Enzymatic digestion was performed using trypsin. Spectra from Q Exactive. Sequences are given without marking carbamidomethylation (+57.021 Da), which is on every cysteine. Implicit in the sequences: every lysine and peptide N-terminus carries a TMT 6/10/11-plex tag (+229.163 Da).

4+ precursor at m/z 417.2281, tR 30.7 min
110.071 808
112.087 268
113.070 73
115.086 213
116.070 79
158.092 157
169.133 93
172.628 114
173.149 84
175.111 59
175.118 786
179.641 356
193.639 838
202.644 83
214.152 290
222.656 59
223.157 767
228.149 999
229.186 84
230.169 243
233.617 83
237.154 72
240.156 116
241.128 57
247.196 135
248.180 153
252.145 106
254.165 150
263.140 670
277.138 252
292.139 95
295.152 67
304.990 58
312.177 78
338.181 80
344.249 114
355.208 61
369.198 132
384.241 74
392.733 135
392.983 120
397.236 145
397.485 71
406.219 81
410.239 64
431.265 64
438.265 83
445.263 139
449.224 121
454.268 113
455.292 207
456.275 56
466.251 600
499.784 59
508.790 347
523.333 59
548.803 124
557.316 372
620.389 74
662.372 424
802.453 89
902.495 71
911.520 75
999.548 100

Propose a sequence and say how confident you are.
RS(+79.97)PPTRPVPGHR 0.99

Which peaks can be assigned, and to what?
175.12,y(1)
312.18,y(2)
369.20,y(3)
466.25,y(4)
662.37,y(6)
508.79,y(9) 2+
557.32,y(10) 2+
193.64,b(1) 2+
277.14,b(2) 2+
158.09,y(1)-NH3
295.15,y(2)-NH3
449.22,y(4)-NH3
902.50,y(8)-NH3
999.55,y(9)-NH3
499.78,y(9)-H2O 2+
548.80,y(10)-NH3 2+
455.29,b(2)-H3PO4
228.15,b(2)-H3PO4 2+
392.73,precursor-H3PO4 4+
292.14,PGH internal
355.21,PTR internal
110.07,imm(H)
112.09,imm(R-NH3)
230.17,whole tag
392.98,precursor-H3PO4 4+ 13C